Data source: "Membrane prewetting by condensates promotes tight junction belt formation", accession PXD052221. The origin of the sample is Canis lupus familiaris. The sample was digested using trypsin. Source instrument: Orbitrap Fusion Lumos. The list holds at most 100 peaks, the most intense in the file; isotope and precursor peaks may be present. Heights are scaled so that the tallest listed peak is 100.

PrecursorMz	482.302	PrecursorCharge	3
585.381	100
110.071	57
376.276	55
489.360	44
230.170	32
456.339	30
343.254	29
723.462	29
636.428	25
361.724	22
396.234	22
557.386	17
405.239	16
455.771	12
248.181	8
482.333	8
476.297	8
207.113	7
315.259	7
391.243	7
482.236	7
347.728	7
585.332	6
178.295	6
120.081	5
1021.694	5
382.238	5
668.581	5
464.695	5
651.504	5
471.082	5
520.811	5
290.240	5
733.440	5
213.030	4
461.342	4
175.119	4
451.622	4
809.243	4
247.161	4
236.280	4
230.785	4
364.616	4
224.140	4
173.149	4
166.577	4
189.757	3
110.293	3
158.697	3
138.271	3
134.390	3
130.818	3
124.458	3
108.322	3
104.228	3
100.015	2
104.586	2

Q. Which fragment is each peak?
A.
585.381 b3
110.071 immonium H
376.276 y1
489.360 y2
230.170 tag ion
456.339 b2
343.254 b1
723.462 y4
636.428 y3
361.724 b4(2+)
396.234 b5-H2O(2+)
557.386 a3
405.239 b5(2+)
476.297 prec-H2O(3+)
315.259 a1
120.081 immonium F

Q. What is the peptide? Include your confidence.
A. [TMT6plex]-LLEHSFIK[TMT6plex]
P(correct): 0.99

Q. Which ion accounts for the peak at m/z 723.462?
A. Peak at m/z 723.462, assigned y4: the last 4 residues (SFIK), charge 1+.